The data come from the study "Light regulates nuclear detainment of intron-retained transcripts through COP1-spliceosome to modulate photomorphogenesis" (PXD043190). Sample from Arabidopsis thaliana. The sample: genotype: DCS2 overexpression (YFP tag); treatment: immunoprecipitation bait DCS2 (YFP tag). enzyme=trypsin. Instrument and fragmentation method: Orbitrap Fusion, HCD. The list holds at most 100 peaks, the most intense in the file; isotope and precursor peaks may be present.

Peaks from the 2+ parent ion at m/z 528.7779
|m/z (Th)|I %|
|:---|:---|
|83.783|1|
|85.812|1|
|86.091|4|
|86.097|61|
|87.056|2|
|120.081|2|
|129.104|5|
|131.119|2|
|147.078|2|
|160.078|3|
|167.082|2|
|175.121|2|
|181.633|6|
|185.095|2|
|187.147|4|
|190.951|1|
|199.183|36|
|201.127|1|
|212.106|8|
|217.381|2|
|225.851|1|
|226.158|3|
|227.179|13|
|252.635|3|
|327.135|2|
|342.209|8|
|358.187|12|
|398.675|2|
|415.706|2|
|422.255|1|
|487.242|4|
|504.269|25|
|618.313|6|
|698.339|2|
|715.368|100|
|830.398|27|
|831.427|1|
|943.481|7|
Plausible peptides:
* ILDPNPMTR [0.99]
Mass error: -2.0 ppm
Share of listed intensity explained: 87%
Backbone bonds with an ion: 6 of 8
Precursor neutral mass: 1055.541 Da
Marked peaks:
Imm-L/I	86.097
Imm-N	87.056
y1+	175.121
a2+	199.183
internal-PN	212.106
b2+	227.179
y4++	252.635
internal-DPN	327.135
b3+	342.209
y6++	358.187
y7++	415.706
y4-NH3+	487.242
y4+	504.269
y5+	618.313
y6-NH3+	698.339
y6+	715.368
y7+	830.398
y8+	943.481